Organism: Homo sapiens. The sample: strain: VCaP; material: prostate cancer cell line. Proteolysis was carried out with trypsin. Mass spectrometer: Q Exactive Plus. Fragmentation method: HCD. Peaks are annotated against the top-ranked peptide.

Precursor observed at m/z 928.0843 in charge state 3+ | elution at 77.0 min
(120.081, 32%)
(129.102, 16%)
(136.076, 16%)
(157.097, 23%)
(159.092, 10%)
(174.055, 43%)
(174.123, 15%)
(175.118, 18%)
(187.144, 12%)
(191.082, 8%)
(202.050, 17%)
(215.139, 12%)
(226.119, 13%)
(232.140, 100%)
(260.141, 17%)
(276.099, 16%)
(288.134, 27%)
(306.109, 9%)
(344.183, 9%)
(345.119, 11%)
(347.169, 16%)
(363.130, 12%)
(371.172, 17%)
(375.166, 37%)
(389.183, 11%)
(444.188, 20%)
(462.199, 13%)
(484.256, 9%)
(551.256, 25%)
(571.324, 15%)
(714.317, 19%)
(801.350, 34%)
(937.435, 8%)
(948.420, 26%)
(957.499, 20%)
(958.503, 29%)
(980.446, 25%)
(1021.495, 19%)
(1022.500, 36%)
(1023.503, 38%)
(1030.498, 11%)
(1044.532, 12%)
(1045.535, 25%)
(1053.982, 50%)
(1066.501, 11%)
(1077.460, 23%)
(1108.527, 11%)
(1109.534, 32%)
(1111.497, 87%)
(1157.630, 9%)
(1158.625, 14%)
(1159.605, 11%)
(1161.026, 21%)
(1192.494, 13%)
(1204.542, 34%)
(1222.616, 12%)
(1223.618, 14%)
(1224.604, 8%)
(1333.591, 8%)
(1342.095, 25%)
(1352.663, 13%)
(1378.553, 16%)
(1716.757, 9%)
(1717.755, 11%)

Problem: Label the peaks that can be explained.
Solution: imm F 120.081, a2 129.102, imm Y 136.076, b2 157.097, imm W 159.092, y1 175.118, internal PQ 226.119, y2 232.140, internal GW[Dioxidation] 276.099, internal W[Dioxidation]S 306.109, internal GW[Dioxidation]S-H2O 345.119, y3 347.169, internal GW[Dioxidation]S 363.130, b3 375.166, b4-H2O 444.188, b4 462.199, y5 551.256, y6 714.317, y7 801.350, y8 948.420, y17 2+ 980.446, y18 2+ 1053.982, b9 1066.501, y9 1077.460, y19 2+ 1111.497, y20 2+ 1161.026, y10 1192.494, y21 2+ 1204.542, y23-NH3 2+ 1333.591, y23 2+ 1342.095, y12 1378.553, y15 1716.757, y15 isotope 1717.755

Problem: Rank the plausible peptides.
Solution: VGW[Dioxidation]SVDFSRPQLGEDEFSYGFDGR
Confidence in the match: 0.90
Other contenders: none in contention

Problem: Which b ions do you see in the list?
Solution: b2, b3, b4 and b9.